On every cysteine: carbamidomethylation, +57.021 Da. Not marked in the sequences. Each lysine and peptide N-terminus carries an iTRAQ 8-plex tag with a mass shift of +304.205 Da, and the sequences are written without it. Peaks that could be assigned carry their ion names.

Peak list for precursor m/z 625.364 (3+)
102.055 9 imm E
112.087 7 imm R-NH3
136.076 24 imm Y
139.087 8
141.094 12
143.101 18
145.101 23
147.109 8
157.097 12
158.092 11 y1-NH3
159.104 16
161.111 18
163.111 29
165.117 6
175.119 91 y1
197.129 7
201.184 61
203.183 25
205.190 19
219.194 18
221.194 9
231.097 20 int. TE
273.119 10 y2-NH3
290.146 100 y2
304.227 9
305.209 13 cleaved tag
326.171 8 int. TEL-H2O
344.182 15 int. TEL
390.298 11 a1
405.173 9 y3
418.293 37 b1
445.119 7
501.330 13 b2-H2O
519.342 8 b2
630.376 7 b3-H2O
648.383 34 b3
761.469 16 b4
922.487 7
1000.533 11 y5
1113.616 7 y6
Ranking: {"ITELLYKDDR": "99%"}
PTMs: only the fixed ones | Molecular formula: C70[13C]14H140N20[15N]2O25 | Backbone bonds with an ion: 8 of 9 | Protein: Leucine-rich PPR motif-containing protein, mitochondrial (Lrpprc, Q5SGE0) | Protein positions: 559-568 | Neutral mass: 1873.070 Da | Order not fixed by the main ion series: Y6-K7

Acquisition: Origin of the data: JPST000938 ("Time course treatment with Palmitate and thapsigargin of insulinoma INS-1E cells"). Sample: Rattus rattus. Sample details: material: INS-1E insulinoma cells; strain: INS-1E. Digestion enzyme: trypsin. Measured on LTQ Orbitrap Velos (HCD).